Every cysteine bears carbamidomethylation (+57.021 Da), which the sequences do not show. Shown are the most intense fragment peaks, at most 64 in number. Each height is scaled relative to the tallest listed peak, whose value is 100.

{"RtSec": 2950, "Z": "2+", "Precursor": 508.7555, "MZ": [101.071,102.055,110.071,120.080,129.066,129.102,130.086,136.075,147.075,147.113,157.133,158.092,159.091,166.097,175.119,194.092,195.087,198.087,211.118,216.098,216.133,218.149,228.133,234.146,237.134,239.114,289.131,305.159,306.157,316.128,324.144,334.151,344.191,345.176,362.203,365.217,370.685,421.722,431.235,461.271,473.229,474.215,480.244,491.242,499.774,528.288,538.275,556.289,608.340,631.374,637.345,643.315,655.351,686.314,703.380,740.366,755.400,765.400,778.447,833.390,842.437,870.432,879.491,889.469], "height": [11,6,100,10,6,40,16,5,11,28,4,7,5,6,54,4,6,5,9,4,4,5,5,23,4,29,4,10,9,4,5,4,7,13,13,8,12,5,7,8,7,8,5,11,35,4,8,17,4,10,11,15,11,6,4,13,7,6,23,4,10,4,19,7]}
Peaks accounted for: 147.113 = y1; 218.149 = y2; 365.217 = y3; 480.244 = y4; 608.340 = y5; 755.400 = y6; 842.437 = y7; 421.722 = y7++; 129.102 = y1-H2O; 130.086 = y1-NH3; 147.075 = a2; 120.080 = immonium F
Possible sequences:
  SSSFKDFAK [fairly high]
PTMs: none | Molecular formula: C46H69N11O15 | Mass error: -1.0 ppm | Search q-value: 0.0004 | Measured neutral mass: 1015.496 Da
Probably co-isolated: HTFGLVQSK, 2+, precursor 508.78. Ions: 234.146 = y2; 239.114 = b2; 362.203 = y3; 461.271 = y4; 556.289 = b5; 631.374 = y6; 655.351 = b6; 778.447 = y7; 879.491 = y8

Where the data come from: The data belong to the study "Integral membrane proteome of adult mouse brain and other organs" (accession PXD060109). The biological source of the sample is Mus musculus. Recorded for this sample: genotype: wild type; material: spleen; extract: integral membrane fraction (carbonate-extracted); time: adult. Digested with trypsin.